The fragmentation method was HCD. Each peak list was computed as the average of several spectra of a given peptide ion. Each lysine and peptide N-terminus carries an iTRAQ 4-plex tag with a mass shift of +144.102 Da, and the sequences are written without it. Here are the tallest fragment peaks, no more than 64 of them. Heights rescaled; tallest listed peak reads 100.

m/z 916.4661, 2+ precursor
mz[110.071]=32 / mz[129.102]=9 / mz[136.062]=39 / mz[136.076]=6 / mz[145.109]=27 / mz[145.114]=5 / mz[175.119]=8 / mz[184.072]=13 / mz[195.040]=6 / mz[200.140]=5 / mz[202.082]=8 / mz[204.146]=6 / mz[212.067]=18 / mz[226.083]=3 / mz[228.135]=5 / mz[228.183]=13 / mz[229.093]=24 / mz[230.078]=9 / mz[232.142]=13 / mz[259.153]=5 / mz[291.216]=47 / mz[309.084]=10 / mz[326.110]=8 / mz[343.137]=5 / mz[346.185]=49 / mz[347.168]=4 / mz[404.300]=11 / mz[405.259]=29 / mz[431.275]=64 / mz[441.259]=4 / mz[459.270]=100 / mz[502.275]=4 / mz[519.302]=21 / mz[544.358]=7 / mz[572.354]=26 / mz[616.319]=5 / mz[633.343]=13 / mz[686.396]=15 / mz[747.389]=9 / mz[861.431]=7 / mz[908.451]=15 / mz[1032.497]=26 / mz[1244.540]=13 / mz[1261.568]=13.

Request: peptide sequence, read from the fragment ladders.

The neutral mass of the precursor (m/z 916.4661, 2+) is 1830.918 Da.

y ladder from the C-terminus, baseline water + proton = 19.018:
y1 291.216: +272.198 = K(+144.10)
y2 405.259: +114.043 = N
y3 519.302: +114.043 = N
y4 633.343: +114.041 = N
y5 747.389: +114.046 = N
y6 861.431: +114.042 = N
y8 1032.497: +171.066 = a mass that would fit G + N
Spacing between the final y ion and MH+: 799.43 = a gap (residues unknown)

In the b series, reading runs from the N-terminus and begins at a proton (1.007):
b1 232.142: +231.135 = S with the terminal +144.10
b2 346.185: +114.043 = N
b3 459.270: +113.085 = L/I
b4 572.354: +113.084 = L/I
b5 686.396: +114.042 = N

The complement of y 1032.497 lies 114.04 from b 686.396: N

What the steps support is SNLLNN[171.066 Da]NNNNNK; they leave the rest open. L = Leu or Ile.

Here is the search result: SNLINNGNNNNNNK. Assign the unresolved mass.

GN weighs 171.064, for the gap of 171.066.
The peptide's calculated mass is 1830.918 Da.

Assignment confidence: confident, 99%
Assigned peaks:
291.216 → y1 +K
405.259 → y2 +N
519.302 → y3 +N
633.343 → y4 +N
747.389 → y5 +N
861.431 → y6 +N
1032.497 → y8 +GN
232.142 → b1 +S
346.185 → b2 +N
459.270 → b3 +L
572.354 → b4 +I
686.396 → b5 +N
502.275 → y3-NH3
616.319 → y4-NH3
441.259 → b3-H2O
204.146 → a1
431.275 → a3
544.358 → a4
200.140 → internal NL-CO
228.135 → internal NL
229.093 → internal NN
343.137 → internal NNN
145.109 → tag ion